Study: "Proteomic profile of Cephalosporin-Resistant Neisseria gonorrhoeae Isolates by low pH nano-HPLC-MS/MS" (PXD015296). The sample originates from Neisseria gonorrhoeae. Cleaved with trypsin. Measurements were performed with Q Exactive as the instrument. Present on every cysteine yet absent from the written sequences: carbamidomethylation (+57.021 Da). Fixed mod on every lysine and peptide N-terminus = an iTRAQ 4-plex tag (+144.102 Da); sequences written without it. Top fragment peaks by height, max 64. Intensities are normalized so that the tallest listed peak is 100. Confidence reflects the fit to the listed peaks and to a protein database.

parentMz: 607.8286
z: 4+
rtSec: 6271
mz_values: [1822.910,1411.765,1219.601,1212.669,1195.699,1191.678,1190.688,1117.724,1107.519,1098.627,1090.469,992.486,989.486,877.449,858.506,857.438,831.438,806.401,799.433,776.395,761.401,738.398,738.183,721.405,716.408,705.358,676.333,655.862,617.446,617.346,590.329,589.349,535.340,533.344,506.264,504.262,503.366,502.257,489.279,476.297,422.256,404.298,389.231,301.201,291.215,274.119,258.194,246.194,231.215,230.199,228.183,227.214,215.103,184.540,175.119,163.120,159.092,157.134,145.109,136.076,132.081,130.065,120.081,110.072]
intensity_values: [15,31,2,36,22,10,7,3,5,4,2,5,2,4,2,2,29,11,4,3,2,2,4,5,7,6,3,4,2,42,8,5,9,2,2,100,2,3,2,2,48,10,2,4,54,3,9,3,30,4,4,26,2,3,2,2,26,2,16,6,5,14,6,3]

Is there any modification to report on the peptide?
No, none to report.

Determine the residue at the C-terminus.
K, that is, lysine.

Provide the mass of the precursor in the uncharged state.
From (m/z − 1.00728) × 4 we get 2427.285 Da.

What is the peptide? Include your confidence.
LMDIVDWTDKTTDALMK - very strong, 99%

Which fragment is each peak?
145.109,tag ion
159.092,immonium W
215.103,internal-VD
230.199,a_1+
258.194,b_1+
291.215,y_1+
389.231,b_2+
422.256,y_2+
489.279,internal-TDK
504.262,b_3+
535.340,y_3+
589.349,y_4-NH3+
590.329,internal-TDKT
617.346,b_4+
655.862,y_9++
716.408,b_5+
721.405,y_5+
799.433,y_11++
831.438,b_6+
1195.699,y_8+
1411.765,y_10+
1822.910,b_13+

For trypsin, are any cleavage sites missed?
Number missed: 1, directly after K10.

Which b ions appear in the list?
b1, b2, b3, b4, b5, b6 and b13.

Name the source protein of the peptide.
Small ribosomal subunit protein uS10 (rpsJ, P48851), residues 73 to 89.

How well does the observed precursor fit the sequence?
Theoretical m/z 607.8261; mass error +4.0 ppm.